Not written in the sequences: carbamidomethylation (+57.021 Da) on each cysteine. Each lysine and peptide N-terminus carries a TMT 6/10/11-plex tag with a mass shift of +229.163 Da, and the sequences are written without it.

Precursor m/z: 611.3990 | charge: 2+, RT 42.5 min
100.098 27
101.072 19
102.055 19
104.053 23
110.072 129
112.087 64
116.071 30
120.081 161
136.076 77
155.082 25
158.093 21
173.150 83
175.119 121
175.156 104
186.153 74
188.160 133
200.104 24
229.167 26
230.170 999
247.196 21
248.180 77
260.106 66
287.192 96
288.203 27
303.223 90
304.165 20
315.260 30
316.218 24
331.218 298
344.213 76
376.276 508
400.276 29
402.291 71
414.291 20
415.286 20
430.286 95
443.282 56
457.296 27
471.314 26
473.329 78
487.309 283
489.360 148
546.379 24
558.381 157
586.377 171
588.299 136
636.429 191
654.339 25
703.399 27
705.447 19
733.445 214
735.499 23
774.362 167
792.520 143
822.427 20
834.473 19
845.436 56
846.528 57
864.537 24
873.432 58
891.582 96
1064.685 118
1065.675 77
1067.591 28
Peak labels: 376.276 (y1 +K), 489.360 (y2 +I), 636.429 (y3 +F), 735.499 (y4 +V), 792.520 (y5 +G), 891.582 (y6 +V), 331.218 (b1 +T), 430.286 (b2 +V), 487.309 (b3 +G), 586.377 (b4 +V), 733.445 (b5 +F), 846.528 (b6 +I), 303.223 (a1), 402.291 (a2), 558.381 (a4), 705.447 (a5), 304.165 (internal GVF), 120.081 (imm F), 230.170 (intact tag)
Candidate: TVGVFIK - 98%
Formula: C53[13C]8H102N10[15N]2O13; Precursor mass error: -5.2 ppm; Bonds covered: 6 of 6; Neutral mass: 1220.783 Da

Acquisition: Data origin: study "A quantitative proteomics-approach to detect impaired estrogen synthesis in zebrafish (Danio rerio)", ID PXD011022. The sample was prepared from Danio rerio. Sample conditions: material: testis; time: 21 days exposure. For digestion, trypsin was used. The peptides were measured on Q Exactive.